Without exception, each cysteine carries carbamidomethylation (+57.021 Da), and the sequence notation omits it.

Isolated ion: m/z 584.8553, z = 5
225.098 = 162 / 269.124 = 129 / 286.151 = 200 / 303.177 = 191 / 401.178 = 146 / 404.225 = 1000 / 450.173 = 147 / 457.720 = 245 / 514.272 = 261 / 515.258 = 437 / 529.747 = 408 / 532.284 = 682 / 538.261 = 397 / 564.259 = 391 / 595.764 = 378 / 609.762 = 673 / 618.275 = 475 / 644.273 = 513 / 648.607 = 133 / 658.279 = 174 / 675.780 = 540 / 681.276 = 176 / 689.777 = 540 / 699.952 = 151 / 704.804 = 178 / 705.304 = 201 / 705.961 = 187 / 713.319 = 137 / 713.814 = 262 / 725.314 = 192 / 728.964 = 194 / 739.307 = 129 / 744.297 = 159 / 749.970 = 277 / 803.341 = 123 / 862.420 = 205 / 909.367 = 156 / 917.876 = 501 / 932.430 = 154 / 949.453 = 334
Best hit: ERDLERDSGCCVQNDHSGCIQTQR [very high]
Mods: only the fixed ones | Theoretical neutral mass: 2919.2406 Da | Precursor mass error: -0.2 ppm | Bonds covered: 15 of 23 | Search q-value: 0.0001 | Source protein: Inactive rhomboid protein 2 (RHBDF2, Q6PJF5) | Location: 490-513 | Species: Homo sapiens | Observed mass: 2919.240 Da | Residues the ladder does not order: E1-R2, L4-D7, S8-G9, N14-D15, C19-I20, Q23-R24
Interpreted peaks: 225.098 -> internal HS, 269.124 -> b2-NH3, 286.151 -> b2, 303.177 -> y2, 401.178 -> b3, 404.225 -> y3, 457.720 -> b7++, 514.272 -> y4-H2O, 515.258 -> y4-NH3, 529.747 -> b9++, 532.284 -> y4, 609.762 -> b10++, 689.777 -> b11++, 705.961 -> b18+++, 713.319 -> y12-H2O++, 713.814 -> y12-NH3++, 739.307 -> b12++, 803.341 -> b13++, 862.420 -> y7, 909.367 -> b15-NH3++, 917.876 -> b15++, 932.430 -> y8-NH3, 949.453 -> y8

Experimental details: Species: Homo sapiens. The study asks which proteins bind the ADAM17 cofactor iRhom2 when oncogenic KRAS signalling is active. HA-tagged iRhom2, or empty vector as a bait control, was pulled down with anti-HA beads from HEK293T cells co-expressing GFP or KRAS G12V, in three independent experiments. Recorded for this sample: material: cells (anti-HA immunoprecipitate); genotype: HA-iRhom2 wild type; treatment: GFP control; medium: DMEM high glucose with 10% FBS; extract: anti-HA pull-down, on-bead tryptic digest. Proteins were subjected to digestion with trypsin. How were the spectra acquired? On Q Exactive, using HCD.